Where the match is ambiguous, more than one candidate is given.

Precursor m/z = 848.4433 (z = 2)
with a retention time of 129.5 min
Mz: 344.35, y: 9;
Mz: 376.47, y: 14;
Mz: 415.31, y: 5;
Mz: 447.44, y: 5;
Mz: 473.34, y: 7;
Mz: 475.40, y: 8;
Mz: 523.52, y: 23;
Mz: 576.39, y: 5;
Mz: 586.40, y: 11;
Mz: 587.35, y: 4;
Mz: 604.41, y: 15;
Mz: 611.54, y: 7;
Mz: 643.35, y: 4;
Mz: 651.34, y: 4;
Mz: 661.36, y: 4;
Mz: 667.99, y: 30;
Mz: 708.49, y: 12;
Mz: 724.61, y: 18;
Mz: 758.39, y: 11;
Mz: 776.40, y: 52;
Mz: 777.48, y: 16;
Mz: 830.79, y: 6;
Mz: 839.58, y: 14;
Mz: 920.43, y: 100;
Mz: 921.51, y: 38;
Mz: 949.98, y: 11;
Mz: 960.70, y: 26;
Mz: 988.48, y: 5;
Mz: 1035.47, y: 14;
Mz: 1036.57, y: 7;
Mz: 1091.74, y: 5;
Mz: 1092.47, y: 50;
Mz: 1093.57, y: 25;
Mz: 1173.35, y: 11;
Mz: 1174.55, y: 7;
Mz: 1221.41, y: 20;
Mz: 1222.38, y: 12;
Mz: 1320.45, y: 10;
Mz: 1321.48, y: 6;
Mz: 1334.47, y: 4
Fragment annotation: 344.35 -> b(3)-H2O, 376.47 -> y(1), 447.44 -> a(4), 475.40 -> b(4), 523.52 -> y(2), 576.39 -> a(5), 586.40 -> b(5)-H2O, 587.35 -> b(5)-H2O iso1, 604.41 -> b(5), 611.54 -> y(9)^2+, 643.35 -> b(6)-H2O, 651.34 -> y(3), 661.36 -> b(6), 667.99 -> y(10)^2+, 708.49 -> y(4), 724.61 -> y(11)^2+, 758.39 -> b(7)-H2O, 776.40 -> b(7), 777.48 -> b(7) iso1, 839.58 -> p-H2O^2+, 920.43 -> y(6), 921.51 -> y(6) iso1, 988.48 -> b(9), 1035.47 -> y(7), 1036.57 -> y(7) iso1, 1092.47 -> y(8), 1093.57 -> y(8) iso1, 1173.35 -> b(11), 1174.55 -> b(11) iso1, 1221.41 -> y(9), 1222.38 -> y(9) iso1, 1320.45 -> b(12), 1321.48 -> b(12) iso1, 1334.47 -> y(10)
Possible sequences:
1. FTILEGDPDGQFK[TMT6plex] - 99%
Molecular formula: C75[13C]4H119N16[15N]O24
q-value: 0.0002
Species: Mus musculus
Precursor neutral mass: 1694.872 Da

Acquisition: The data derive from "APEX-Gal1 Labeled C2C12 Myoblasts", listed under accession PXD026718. The sample was taken from Mus musculus. Conditions of this sample: strain: C2C12; material: myoblast cells; treatment: APEX-galectin-1 proximity labeling; extract: streptavidin enrichment of biotinylated proteins. enzyme=trypsin. MS instrument: Orbitrap Fusion | fragmentation: CID. The fragment scans are low resolution (about ±0.5 m/z).